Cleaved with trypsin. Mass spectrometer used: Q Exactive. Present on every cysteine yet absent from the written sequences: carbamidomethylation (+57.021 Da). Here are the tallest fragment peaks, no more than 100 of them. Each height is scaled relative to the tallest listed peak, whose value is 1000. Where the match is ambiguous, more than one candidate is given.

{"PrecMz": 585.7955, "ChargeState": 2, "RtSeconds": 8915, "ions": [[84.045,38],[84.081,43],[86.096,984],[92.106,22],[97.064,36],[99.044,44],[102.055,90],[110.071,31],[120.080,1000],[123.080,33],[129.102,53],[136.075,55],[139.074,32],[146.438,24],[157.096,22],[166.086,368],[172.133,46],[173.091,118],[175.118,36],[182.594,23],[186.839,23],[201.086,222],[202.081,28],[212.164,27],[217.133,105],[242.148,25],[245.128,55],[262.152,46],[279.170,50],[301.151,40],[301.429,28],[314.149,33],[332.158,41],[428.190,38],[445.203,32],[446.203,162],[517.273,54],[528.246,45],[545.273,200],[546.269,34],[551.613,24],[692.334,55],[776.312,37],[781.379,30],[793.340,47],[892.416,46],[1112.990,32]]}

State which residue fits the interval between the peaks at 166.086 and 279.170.
The gap is 113.084, which matches leucine or isoleucine (L/I), residue mass 113.084.

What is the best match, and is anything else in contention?
AEFPFSNVIF
Probability correct: 0.99

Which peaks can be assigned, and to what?
mz,ion
84.045,immonium E-H2O
86.096,immonium L/I
102.055,immonium E
120.080,immonium F
166.086,y1
173.091,a2
201.086,b2
202.081,int. SN
217.133,int. FP-CO
245.128,int. FP
279.170,y2
301.151,int. SNV
314.149,int. PFS-H2O
332.158,int. PFS
445.203,b4
446.203,int. PFSN
545.273,int. PFSNV
776.312,b7-NH3
793.340,b7
892.416,b8

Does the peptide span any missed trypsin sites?
Zero missed sites.